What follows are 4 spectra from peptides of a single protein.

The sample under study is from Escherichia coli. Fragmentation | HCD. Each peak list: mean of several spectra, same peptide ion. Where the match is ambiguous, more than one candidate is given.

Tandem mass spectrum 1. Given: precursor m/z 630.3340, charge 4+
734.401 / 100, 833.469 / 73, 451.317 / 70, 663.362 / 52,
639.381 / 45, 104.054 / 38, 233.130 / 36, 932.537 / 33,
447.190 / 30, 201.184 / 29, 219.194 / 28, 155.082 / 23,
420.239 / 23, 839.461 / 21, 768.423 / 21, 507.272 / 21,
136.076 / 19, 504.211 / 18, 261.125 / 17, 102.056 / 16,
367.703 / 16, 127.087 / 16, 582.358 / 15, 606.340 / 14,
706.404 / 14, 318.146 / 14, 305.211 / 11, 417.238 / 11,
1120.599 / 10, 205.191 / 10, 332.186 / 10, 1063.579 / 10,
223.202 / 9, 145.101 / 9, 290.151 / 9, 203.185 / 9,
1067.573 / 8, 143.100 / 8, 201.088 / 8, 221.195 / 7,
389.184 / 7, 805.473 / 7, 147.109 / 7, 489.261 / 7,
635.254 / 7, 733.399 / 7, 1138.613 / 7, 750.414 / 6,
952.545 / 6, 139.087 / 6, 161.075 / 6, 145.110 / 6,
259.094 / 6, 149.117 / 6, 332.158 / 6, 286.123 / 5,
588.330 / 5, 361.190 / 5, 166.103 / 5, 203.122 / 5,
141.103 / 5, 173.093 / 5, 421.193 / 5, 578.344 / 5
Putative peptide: [iTRAQ8plex]-DSVGAVVMGPYADLAEGMK[iTRAQ8plex] [99%]
Interpreted peaks: {"102.06": "E immonium", "104.05": "M immonium", "127.09": "internal GP-CO", "136.08": "Y immonium", "155.08": "internal GP", "173.09": "internal AE-CO", "201.09": "internal AE", "233.13": "internal PY-CO", "261.13": "internal PY", "286.12": "internal MGP", "305.21": "intact tag", "318.15": "internal GPY", "332.16": "internal PYA", "389.18": "internal GPYA", "420.24": "b1", "447.19": "internal PYAD", "451.32": "y1", "489.26": "b2-H2O", "507.27": "b2", "578.34": "a3", "582.36": "y2", "588.33": "b3-H2O", "606.34": "b3", "639.38": "y3", "663.36": "b4", "706.40": "a5", "734.40": "b5", "750.41": "y4-H2O", "768.42": "y4", "805.47": "a6", "833.47": "b6", "839.46": "y5", "932.54": "b7", "952.55": "y6", "1063.58": "b8", "1067.57": "y7", "1120.60": "b9", "1138.61": "y8"}

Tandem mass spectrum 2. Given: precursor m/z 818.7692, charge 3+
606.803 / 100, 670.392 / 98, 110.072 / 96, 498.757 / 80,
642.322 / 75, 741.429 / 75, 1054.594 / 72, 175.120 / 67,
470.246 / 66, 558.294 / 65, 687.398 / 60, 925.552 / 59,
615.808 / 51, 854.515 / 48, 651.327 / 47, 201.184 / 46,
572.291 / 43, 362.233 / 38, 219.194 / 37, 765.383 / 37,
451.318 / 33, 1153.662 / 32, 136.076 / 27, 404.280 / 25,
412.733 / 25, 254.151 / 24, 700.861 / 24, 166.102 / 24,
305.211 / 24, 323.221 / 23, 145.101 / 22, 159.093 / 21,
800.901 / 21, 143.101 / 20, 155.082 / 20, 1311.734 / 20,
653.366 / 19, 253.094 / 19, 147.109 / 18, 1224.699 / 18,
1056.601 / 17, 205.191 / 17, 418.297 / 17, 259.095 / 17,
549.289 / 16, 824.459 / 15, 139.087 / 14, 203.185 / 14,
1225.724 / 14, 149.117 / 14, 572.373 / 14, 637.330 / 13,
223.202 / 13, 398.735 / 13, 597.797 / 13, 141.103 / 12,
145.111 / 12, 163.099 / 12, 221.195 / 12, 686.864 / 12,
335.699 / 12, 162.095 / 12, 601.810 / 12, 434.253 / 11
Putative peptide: [iTRAQ8plex]-GPLDHDGFSAVEAIAPGVIER [99%]
Interpreted peaks: {"110.07": "H immonium", "155.08": "internal PG", "175.12": "y1", "253.09": "internal DH", "254.15": "internal PGV", "305.21": "intact tag", "335.70": "y6++", "362.23": "b1", "412.73": "b5++", "470.25": "b6++", "498.76": "b7++", "572.29": "b8++", "572.37": "b3", "606.80": "b9-H2O++", "615.81": "b9++", "642.32": "b10-H2O++", "651.33": "b10++", "653.37": "y6-NH3", "670.39": "y6", "687.40": "b4", "700.86": "b11++", "741.43": "y7", "765.38": "b12++", "800.90": "b13++", "824.46": "b5", "854.52": "y8", "925.55": "y9", "1054.59": "y10", "1153.66": "y11", "1224.70": "y12", "1311.73": "y13"}

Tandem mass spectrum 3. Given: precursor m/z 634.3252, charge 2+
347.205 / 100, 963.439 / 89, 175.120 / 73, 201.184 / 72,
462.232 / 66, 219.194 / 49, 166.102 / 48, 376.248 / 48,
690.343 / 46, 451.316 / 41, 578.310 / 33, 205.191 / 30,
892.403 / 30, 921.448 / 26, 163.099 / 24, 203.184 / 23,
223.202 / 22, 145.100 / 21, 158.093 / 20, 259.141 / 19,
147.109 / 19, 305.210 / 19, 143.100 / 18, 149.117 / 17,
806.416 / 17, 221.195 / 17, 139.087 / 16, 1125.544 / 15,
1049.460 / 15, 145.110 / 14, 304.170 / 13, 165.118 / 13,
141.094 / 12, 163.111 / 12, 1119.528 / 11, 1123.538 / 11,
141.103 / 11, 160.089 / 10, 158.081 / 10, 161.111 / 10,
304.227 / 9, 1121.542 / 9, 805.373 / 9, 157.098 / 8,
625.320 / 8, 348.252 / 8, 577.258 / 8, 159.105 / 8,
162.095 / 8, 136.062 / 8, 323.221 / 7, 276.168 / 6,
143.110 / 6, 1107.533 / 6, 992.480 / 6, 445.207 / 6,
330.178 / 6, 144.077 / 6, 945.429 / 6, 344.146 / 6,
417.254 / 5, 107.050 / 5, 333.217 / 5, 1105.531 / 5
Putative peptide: [iTRAQ8plex]-ASDLDDATR [99%]
Interpreted peaks: {"158.09": "y1-NH3", "175.12": "y1", "259.14": "y2-NH3", "276.17": "y2", "305.21": "intact tag", "330.18": "y3-NH3", "344.15": "internal DLD", "347.21": "y3", "348.25": "a1", "376.25": "b1", "445.21": "y4-NH3", "462.23": "y4", "577.26": "y5", "578.31": "b3", "625.32": "precursor-H2O++", "690.34": "y6", "805.37": "y7", "806.42": "b5", "892.40": "y8", "921.45": "b6", "992.48": "b7"}

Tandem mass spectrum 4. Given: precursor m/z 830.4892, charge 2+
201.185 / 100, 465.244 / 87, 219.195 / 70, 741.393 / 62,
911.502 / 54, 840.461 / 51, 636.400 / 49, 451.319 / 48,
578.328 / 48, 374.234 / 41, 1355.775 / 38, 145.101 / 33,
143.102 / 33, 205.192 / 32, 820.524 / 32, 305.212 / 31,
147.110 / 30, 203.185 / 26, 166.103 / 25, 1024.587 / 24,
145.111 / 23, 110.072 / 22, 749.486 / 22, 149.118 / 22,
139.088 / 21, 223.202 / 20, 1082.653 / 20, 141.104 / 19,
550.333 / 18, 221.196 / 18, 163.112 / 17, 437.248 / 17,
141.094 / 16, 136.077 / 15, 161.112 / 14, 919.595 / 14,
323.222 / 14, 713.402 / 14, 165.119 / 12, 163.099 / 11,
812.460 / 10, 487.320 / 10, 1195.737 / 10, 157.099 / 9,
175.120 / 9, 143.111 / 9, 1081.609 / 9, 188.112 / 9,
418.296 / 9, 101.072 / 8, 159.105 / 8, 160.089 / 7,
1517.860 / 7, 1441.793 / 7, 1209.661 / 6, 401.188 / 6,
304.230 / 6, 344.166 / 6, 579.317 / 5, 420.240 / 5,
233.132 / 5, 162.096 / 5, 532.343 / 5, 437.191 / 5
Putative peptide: [iTRAQ8plex]-C[Carbamidomethyl]IYVAIGQK[iTRAQ8plex] [99%]
Interpreted peaks: {"101.07": "Q immonium", "136.08": "Y immonium", "305.21": "intact tag", "437.25": "a1", "451.32": "y1", "465.24": "b1", "550.33": "a2", "578.33": "b2", "636.40": "y3", "713.40": "a3", "741.39": "b3", "749.49": "y4", "812.46": "a4", "820.52": "y5", "840.46": "b4", "911.50": "b5", "919.60": "y6", "1024.59": "b6", "1081.61": "b7", "1082.65": "y7", "1195.74": "y8", "1209.66": "b8"}

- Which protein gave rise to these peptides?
  ATP synthase subunit alpha (atpA, P0ABB0).

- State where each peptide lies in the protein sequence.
  DSVGAVVMGPYADLAEGMK (69-87), GPLDHDGFSAVEAIAPGVIER (119-139), CIYVAIGQK (193-201), ASDLDDATR (410-418).

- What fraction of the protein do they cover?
  58/513 residues (11%).